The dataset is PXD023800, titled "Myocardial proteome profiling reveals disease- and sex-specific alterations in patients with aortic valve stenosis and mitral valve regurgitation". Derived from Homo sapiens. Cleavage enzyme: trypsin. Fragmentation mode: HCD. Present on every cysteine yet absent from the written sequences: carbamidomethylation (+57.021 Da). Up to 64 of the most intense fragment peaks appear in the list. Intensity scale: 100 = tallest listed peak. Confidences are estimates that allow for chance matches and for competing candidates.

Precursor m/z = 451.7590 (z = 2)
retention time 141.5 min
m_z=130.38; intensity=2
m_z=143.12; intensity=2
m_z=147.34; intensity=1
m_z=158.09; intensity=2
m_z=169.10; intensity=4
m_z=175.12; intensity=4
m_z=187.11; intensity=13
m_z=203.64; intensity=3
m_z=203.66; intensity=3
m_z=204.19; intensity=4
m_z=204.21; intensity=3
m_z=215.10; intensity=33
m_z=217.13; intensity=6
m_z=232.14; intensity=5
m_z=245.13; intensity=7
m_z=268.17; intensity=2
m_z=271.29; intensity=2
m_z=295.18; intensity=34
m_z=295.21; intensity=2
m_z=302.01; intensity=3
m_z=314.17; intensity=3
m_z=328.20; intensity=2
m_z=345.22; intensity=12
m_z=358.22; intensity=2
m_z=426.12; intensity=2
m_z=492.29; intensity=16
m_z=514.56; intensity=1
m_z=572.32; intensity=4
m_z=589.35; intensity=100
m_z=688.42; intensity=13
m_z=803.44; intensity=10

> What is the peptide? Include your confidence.
VDVPFIGR
Confidence in the match: confident, 99%

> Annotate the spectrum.
y(1)-NH3 = 158.09, y(1) = 175.12, a(2) = 187.11, b(2) = 215.10, internal-PF-CO = 217.13, y(2) = 232.14, internal-PF = 245.13, y(5)++ = 295.18, b(3) = 314.17, y(3)-NH3 = 328.20, y(3) = 345.22, y(4) = 492.29, y(5)-NH3 = 572.32, y(5) = 589.35, y(6) = 688.42, y(7) = 803.44

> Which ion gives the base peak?
m/z 589.35: y(5), the last 5 residues (PFIGR), charge 1+.

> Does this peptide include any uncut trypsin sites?
No, none.